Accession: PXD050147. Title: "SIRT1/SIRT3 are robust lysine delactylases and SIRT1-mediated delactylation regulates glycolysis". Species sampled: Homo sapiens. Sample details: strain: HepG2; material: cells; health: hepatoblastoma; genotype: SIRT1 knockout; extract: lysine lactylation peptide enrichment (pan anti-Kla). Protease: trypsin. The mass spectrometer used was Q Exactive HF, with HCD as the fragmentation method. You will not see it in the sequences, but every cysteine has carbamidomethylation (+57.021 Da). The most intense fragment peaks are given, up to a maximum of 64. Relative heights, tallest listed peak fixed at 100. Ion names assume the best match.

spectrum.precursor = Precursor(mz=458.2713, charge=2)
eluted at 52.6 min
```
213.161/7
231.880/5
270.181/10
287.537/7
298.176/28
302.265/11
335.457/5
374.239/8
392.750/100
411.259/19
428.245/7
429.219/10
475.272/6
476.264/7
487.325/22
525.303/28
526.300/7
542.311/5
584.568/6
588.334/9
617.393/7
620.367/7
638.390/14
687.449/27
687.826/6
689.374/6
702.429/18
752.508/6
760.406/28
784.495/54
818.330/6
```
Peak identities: 374.24 [y3+] | 487.33 [y4+] | 687.45 [y5+] | 784.50 [y6+] | 392.75 [y6++] | 429.22 [b3+] | 542.31 [b4+] | 270.18 [int(PK[Lactyl]-CO)] | 298.18 [int(PK[Lactyl])] | 411.26 [int(PK[Lactyl]L)] | 525.30 [int(PK[Lactyl]LN)] | 638.39 [int(PK[Lactyl]LNI)]
Shortlist: {"MPK[Lactyl]LNIK": "75%", "other": "25%"}
Precursor neutral mass: 914.528 Da